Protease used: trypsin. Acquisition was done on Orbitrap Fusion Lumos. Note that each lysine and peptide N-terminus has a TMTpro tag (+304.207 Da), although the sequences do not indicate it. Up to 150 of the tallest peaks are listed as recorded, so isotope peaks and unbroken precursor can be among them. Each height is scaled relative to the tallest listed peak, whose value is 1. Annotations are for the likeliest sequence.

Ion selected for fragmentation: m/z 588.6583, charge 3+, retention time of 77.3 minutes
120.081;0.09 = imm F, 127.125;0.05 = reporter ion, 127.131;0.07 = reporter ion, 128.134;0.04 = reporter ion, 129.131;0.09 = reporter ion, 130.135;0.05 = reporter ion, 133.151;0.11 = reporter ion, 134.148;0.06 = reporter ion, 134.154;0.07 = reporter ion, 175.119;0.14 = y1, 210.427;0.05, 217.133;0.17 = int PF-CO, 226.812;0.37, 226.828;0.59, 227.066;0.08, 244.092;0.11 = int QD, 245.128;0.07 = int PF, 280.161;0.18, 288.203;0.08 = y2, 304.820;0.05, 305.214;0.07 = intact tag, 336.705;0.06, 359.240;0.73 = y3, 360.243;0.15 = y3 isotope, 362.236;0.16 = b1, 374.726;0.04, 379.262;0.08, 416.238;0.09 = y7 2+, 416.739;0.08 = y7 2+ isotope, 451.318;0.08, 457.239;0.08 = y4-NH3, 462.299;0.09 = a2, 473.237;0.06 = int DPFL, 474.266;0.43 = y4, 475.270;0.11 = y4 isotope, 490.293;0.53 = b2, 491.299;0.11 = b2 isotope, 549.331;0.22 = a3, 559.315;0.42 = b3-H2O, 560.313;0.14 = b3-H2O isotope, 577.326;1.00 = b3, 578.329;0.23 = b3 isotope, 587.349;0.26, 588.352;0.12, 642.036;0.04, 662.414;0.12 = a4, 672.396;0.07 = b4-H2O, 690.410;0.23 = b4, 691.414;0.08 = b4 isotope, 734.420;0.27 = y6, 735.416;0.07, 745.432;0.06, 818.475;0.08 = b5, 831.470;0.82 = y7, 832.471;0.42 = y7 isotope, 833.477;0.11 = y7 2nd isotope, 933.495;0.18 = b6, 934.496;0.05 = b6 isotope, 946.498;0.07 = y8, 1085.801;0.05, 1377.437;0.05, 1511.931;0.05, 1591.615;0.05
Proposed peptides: {"GQSLQDPFLN(+0.98)ALR": "firm"}
Modifications: deamidation on N10 | Chemical formula: C72[13C]7H127N19[15N]2O24 | Matched intensity: 78% | Bonds covered: 11 of 12 | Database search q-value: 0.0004